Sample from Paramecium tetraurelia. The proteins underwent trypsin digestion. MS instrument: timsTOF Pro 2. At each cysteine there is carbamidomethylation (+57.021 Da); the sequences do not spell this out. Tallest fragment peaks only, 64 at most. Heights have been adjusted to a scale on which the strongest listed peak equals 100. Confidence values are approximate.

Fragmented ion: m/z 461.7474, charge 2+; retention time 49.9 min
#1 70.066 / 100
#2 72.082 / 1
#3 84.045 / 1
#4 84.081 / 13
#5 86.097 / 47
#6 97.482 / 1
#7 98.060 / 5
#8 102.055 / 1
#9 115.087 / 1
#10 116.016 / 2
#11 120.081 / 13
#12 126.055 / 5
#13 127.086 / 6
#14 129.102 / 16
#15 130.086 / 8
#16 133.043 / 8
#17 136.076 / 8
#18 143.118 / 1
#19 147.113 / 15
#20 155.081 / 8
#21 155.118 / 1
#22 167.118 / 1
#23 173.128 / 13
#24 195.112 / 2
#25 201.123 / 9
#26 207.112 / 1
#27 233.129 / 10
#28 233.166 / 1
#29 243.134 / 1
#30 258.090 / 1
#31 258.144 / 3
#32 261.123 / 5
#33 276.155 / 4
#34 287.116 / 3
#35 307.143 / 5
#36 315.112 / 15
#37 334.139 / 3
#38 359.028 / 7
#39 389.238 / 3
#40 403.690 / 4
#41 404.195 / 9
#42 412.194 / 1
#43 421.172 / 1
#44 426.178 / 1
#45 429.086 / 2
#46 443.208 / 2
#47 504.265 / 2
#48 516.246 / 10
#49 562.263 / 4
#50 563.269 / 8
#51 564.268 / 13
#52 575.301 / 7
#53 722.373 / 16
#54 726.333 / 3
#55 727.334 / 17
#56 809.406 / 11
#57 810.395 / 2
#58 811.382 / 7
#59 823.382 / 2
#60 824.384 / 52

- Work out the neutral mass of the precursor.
  Using (m/z − 1.00728) × 2, the mass is 921.480 Da.

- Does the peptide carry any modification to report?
  None.

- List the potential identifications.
    LSFADIEK | 99%

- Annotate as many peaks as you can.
  m/z 86.097: imm L/I
m/z 722.373: y6+
m/z 129.102: y1-H2O+
m/z 147.113: y1+
m/z 173.128: a2+
m/z 84.081: imm K-NH3
m/z 120.081: imm F
m/z 809.406: y7+
m/z 516.246: b5-H2O+
m/z 201.123: b2+
m/z 130.086: y1-NH3+
m/z 575.301: y5+
m/z 276.155: y2+
m/z 258.144: y2-H2O+
m/z 389.238: y3+
m/z 334.139: int(FAD)
m/z 504.265: y4+
m/z 421.172: int(SFAD)
m/z 102.055: imm E
m/z 84.045: imm E-H2O

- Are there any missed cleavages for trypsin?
  No.

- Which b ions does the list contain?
  b2.

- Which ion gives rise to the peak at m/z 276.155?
  The ion at m/z 276.155 is y2+, corresponding to the last 2 residues (EK), charge 1+.

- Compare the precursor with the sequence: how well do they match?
  Calculated m/z: 461.7477; error: -0.5 ppm.